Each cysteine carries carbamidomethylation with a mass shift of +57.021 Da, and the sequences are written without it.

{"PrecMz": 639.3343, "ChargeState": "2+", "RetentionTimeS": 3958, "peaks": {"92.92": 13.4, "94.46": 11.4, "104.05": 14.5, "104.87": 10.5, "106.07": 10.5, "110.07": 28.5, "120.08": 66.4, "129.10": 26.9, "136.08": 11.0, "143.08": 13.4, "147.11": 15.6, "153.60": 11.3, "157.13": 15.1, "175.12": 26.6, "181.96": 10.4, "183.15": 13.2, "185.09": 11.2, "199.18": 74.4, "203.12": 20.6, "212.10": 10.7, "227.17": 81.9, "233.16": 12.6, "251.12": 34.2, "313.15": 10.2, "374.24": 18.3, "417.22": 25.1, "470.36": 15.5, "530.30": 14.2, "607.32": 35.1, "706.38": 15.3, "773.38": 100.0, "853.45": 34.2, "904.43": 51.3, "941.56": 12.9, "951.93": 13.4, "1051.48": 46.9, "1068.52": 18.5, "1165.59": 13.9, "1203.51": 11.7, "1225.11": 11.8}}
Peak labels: 175.12 y1 +R, 417.22 y4 +GQG, 530.30 y5 +I, 773.38 y8 +GGE, 904.43 y9 +M, 1051.48 y10 +F, 227.17 b2 +LL, 374.24 b3 +F, 199.18 a2, 104.05 immonium M, 120.08 immonium F
Assignment: LLFMGGEIGQGR (firm)
Elemental formula: C56H92N16O16S; Share of listed intensity explained: 52%; Cleavages seen: 6 of 11; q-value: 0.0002; From protein: 1,4-alpha-glucan branching enzyme GlgB (glgB, A0A0K2GH17); Location: 482-493; Neutral mass: 1276.654 Da; Order not fixed by the main ion series: G5-E7, G9-G11

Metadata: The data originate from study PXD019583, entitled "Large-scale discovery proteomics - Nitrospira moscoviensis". The sample was prepared from Nitrospira moscoviensis. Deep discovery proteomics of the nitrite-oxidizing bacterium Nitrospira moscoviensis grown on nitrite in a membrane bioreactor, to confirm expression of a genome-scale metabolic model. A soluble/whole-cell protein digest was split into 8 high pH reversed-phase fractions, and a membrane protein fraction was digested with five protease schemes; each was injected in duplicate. Recorded for this sample: run type: fraction series; strain: M-1; genome: NZ_CP011801.1; material: cells; medium: NOB mineral salts medium with nitrite; setting: membrane bioreactor, steady state; extract: soluble protein fraction, high pH reversed-phase fractionated; fraction: high pH fraction 7. Digestion protease: trypsin. Instrument | Q Exactive.